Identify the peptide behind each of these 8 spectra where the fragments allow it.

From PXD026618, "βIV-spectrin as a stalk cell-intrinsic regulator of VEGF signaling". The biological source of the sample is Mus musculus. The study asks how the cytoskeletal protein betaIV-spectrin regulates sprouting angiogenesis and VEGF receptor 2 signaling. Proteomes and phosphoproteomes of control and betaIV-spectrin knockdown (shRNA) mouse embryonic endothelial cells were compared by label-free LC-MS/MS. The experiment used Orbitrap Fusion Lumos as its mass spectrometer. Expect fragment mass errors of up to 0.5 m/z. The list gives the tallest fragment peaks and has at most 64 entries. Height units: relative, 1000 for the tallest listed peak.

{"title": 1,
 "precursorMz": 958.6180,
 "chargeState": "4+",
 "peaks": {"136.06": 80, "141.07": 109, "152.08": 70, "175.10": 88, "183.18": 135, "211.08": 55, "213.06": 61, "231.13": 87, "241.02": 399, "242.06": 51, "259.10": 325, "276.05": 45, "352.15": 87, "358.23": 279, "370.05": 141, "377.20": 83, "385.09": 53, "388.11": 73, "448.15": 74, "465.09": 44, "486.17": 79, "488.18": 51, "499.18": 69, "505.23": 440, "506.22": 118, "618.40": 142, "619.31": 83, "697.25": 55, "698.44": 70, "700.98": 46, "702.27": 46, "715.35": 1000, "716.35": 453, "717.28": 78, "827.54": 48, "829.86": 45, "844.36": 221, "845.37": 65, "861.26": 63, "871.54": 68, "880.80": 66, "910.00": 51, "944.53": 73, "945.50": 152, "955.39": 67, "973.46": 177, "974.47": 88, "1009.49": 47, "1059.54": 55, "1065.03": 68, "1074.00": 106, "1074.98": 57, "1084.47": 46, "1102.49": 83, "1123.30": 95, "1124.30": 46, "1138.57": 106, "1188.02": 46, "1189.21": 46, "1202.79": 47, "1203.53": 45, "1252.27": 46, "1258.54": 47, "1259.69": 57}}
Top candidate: S(ph)VSETSEDKKDEES(ph)DEEEEEEEEEEPLGATTR - tentative; or SVS(ph)ETSEDKKDEES(ph)DEEEEEEEEEEPLGATTR - speculative; or S(ph)VSETS(ph)EDKKDEESDEEEEEEEEEEPLGATTR - speculative; or SVSETS(ph)EDKKDEES(ph)DEEEEEEEEEEPLGATTR - speculative
Localization is not certain.
Taxon: Mus musculus
Annotated peaks (best match): y7 715.35 | y7 13C 716.35 | y5 505.23 | y2-NH3 259.10 | y7++ 358.23 | y8 844.36 | y9 973.46 | b9-H3PO4 945.50 | y6 618.40 | y5 13C 506.22 | y1 175.10 | y9 13C 974.47 | y3 377.20 | y10 1102.49 | b5-H3PO4 486.17 | y4 448.15 | y7-NH3 698.44 | y9-H2O 955.39 | y8 13C 845.37 | b4-H3PO4 385.09 | y5-NH3 488.18 | a11 1258.54 | b7-H3PO4 702.27 | y2 276.05 | b4-H2O 465.09

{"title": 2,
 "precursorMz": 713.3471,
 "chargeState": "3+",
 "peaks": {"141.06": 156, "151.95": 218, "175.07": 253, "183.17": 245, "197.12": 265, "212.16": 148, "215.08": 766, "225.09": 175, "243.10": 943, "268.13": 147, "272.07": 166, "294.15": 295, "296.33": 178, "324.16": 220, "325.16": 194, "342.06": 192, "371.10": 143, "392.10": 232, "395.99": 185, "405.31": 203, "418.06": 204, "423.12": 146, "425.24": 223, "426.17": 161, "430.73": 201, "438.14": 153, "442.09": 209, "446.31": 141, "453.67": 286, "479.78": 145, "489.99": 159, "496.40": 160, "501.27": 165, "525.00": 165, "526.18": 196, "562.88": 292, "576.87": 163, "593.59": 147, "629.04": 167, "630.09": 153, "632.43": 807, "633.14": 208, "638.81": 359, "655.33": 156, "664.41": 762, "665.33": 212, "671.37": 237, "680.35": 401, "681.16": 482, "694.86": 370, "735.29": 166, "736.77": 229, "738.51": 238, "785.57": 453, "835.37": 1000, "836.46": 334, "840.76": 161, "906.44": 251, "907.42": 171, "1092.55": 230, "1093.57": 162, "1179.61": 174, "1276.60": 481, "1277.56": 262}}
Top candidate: ELVEPLT(ph)PSGEAPNQAHLR - firm
Molecular formula: C89H145N26O33P; Theoretical neutral mass: 2137.0205 Da; Taxon: Mus musculus
Annotated peaks: y7 835.37 | b2 243.10 | a2 215.08 | p-H3PO4+++ 681.16 | y12 1276.60 | y15-H3PO4++ or y14++ 785.57 | y12++ 638.81 | y7 13C 836.46 | y8++ 453.67 | y12 13C 1277.56 | y1 175.07 | y8 906.44 | y6 738.51 | y10 1092.55 | y3 425.24 | b3-H2O 324.16 | b3 342.06 | b2-H2O 225.09 | y11 1179.61 | y8 13C 907.42 | y10 13C 1093.57 | y4 496.40

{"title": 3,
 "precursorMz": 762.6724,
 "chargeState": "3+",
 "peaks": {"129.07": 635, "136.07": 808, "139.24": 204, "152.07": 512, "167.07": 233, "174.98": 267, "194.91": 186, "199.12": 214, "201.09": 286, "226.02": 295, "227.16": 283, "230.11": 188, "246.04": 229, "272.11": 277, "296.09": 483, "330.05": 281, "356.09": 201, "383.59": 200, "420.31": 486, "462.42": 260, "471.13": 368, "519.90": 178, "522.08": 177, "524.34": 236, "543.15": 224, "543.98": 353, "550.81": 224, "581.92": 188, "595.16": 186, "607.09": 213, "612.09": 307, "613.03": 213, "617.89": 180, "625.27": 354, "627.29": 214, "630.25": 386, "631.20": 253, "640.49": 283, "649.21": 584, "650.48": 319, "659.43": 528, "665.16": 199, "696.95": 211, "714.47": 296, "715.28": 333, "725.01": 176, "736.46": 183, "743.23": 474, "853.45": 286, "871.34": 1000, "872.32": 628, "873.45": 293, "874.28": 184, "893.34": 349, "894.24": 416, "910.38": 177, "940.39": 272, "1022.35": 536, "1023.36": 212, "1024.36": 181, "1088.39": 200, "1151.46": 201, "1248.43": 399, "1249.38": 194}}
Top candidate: ERQESLKS(ph)PEEEDQQAFR - firm
Molecular formula: C91H145N28O39P; Theoretical neutral mass: 2284.9961 Da; Taxon: Mus musculus
Annotated peaks: b7 871.34 | y5 649.21 | y8 1022.35 | y11-H3PO4++ 659.43 | b6 743.23 | y10 1248.43 | b5 630.25 | b8-H3PO4++ 471.13 | y10++ or y15+++ 625.27 | y7 893.34 | a6 715.28 | b4++ 272.11 | b8-H3PO4 940.39 | y1 174.98 | b4 543.15 | y8 13C 1023.36 | y9 1151.46 | y10 13C 1249.38 | y14+++ 581.92

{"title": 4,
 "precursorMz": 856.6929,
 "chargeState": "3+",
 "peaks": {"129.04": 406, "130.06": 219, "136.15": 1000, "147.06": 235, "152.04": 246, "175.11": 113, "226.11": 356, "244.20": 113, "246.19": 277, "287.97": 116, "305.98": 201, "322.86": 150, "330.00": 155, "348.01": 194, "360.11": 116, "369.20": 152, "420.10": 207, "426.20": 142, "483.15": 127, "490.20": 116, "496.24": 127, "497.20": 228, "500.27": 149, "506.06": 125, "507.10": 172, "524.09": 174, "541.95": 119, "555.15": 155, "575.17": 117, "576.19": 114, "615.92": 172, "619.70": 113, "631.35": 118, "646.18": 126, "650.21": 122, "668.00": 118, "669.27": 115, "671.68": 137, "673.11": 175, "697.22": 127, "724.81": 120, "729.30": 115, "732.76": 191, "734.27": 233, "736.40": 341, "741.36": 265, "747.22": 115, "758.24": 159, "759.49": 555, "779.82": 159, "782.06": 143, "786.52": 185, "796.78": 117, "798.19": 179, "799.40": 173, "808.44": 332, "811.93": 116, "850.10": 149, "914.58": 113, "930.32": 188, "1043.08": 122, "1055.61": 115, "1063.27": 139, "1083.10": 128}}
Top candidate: KPDGVKES(ph)TESSNTT(ph)IEDEDVK - speculative; or KPDGVKEST(ph)ESSNTT(ph)IEDEDVK - speculative; or KPDGVKES(ph)TESSNT(ph)TIEDEDVK - speculative; or KPDGVKESTES(ph)SNTT(ph)IEDEDVK - speculative
Localization is not certain.
Annotated peaks (best match): y1-H2O 129.04 | b2 226.11 | b7-H2O 736.40 | y2 246.19 | y1 147.06 | y6 734.27 | b5 497.20 | y8-H3PO4 930.32 | y4 490.20 | b19-H3PO4++ 1055.61 | b11++ 619.70

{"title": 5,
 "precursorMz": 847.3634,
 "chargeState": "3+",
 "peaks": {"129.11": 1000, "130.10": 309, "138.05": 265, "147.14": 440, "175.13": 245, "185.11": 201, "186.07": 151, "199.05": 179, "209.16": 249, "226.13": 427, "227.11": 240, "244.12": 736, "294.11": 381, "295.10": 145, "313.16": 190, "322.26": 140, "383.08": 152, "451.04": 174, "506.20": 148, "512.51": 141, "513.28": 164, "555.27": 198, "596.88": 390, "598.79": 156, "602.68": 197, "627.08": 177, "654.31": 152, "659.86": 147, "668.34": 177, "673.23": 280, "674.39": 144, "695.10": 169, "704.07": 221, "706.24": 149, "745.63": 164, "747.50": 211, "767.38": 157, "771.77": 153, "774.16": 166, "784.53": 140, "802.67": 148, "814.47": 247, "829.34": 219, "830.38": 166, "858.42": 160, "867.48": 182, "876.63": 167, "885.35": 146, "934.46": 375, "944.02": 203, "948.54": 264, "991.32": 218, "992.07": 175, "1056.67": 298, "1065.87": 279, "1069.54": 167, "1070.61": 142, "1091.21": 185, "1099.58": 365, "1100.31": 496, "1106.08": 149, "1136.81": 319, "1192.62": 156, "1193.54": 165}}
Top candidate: DKS(ph)FDDEESVDGNRPSSAASAFK selected as M+1 - good
Molecular formula: C102H156N29O45P; Theoretical neutral mass: 2538.0548 Da
Annotated peaks: y1-H2O 129.11 | b2 244.12 | y1 147.14 | b2-H2O 226.13 | y12++ 596.88 | y2 294.11 | y21-H3PO4++ 1099.58 | b5 673.23 | p-H3PO4+++ 814.47 | y14++ 704.07 | y19++ 991.32 | y15++ 747.50 | b3-H3PO4 313.16 | y17++ 876.63 | y12 1192.62 | a3 383.08 | y5-NH3 506.20

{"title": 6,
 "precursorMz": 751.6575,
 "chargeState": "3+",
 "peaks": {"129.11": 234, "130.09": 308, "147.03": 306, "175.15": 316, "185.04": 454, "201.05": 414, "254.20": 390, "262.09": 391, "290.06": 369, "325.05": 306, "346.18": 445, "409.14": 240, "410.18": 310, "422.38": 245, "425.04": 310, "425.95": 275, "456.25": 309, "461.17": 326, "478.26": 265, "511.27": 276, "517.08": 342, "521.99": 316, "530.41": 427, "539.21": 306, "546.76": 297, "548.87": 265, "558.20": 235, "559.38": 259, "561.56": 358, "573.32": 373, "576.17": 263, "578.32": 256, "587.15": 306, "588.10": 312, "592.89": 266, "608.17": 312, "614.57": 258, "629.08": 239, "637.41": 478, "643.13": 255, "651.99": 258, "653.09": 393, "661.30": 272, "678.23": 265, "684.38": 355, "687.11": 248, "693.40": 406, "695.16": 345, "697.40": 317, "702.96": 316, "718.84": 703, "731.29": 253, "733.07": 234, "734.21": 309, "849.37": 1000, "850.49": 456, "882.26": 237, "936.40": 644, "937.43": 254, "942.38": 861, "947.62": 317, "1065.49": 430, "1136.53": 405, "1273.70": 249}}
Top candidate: SPSANENS(ph)LHAESPGFSQASR - tentative; or SPS(ph)ANENSLHAESPGFSQASR - tentative; or S(ph)PSANENSLHAESPGFSQASR - speculative
Localization is not certain.
Taxon: Mus musculus
Annotated peaks (best match): y8 849.37 | p-H3PO4+++ 718.84 | y9 936.40 | y12++ 637.41 | y8 13C 850.49 | b2 185.04 | y10 1065.49 | y11 1136.53 | y2 262.09 | y6 695.16 | y4 461.17 | b19-H3PO4++ 947.62 | b13++ 702.96 | y1 175.15 | b4-H2O 325.05 | y18+++ 661.30 | y6-NH3 678.23 | b10++ 559.38 | y9 13C 937.43 | b15-H3PO4++ 731.29 | b9-H3PO4 882.26 | a6 558.20

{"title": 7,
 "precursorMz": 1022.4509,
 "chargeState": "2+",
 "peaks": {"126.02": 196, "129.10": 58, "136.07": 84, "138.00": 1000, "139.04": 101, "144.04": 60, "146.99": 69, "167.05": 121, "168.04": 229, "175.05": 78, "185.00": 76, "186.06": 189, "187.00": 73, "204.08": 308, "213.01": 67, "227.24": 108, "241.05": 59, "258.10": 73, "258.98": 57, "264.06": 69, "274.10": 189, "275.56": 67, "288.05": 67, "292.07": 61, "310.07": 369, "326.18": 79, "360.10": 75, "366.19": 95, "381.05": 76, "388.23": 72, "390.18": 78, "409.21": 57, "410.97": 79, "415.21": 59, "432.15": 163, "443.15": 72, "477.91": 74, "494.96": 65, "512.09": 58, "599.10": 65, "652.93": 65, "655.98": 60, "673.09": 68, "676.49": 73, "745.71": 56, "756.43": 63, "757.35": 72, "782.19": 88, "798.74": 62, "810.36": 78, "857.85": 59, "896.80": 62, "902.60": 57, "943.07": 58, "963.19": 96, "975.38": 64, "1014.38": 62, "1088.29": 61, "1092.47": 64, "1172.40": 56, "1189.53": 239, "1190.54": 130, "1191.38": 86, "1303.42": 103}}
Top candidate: unassigned

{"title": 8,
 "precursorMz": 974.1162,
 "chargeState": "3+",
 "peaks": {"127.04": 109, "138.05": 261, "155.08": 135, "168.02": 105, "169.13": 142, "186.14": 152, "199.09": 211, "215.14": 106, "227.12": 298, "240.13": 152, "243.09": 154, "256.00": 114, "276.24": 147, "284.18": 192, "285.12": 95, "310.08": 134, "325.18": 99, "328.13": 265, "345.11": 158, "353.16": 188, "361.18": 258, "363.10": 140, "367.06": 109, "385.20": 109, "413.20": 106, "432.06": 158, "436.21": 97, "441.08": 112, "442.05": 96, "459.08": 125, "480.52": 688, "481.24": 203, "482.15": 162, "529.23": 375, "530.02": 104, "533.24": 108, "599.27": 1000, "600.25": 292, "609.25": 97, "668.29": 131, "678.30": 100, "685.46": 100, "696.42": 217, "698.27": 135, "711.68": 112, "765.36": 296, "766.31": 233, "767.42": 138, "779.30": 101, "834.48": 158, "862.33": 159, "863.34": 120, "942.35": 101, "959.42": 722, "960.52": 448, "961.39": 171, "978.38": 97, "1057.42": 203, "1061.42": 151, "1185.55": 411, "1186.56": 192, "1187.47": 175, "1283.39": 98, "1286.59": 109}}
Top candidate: unidentified